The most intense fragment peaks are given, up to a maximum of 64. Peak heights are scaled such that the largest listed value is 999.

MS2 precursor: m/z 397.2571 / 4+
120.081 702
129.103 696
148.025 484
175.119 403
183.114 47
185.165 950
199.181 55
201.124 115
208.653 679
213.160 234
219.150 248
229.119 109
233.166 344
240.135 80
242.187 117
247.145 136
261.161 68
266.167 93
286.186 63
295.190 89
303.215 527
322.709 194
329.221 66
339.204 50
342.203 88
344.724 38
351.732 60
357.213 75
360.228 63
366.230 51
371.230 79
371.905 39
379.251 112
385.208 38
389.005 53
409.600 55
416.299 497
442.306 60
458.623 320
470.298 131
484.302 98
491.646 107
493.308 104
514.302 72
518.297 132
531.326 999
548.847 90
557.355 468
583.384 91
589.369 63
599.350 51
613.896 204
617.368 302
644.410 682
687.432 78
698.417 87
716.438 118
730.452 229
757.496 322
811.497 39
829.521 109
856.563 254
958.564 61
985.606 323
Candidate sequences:
1) LVFLKEVLLDIKR (prob. 99%)
Precursor error: +1.6 ppm; Observed mass: 1584.999 Da; Order not shown by the fragments: none
Peak annotations: y1 at 175.119; y2 at 303.215; y3 at 416.299; y3^2+ at 208.653; y4 at 531.326; y4^2+ at 266.167; y5 at 644.410; y5^2+ at 322.709; y6 at 757.496; y6^2+ at 379.251; y7 at 856.563; y8 at 985.606; y8^2+ at 493.308; y9^2+ at 557.355; y9^3+ at 371.905; y10^2+ at 613.896; y10^3+ at 409.600; y11^2+ at 687.432; y11^3+ at 458.623; y12^3+ at 491.646; b2 at 213.160; b3 at 360.228; b6 at 730.452; b7 at 829.521; y2-17 at 286.186; y4-17 at 514.302; y8-18^2+ at 484.302; y9-17^2+ at 548.847; b6-17^2+ at 357.213; a2 at 185.165; internal EV-28 at 201.124; internal VF-28 at 219.150; internal EV at 229.119; internal FL-28 at 233.166; internal LK at 242.187; internal VF at 247.145; internal FL at 261.161; internal EVL at 342.203; internal LKE at 371.230; internal LKEV at 470.298; internal FLKE at 518.297; imm(F) at 120.081

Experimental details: The sample was prepared from Homo sapiens. Peptides were produced with trypsin as the protease. Fragmentation | HCD.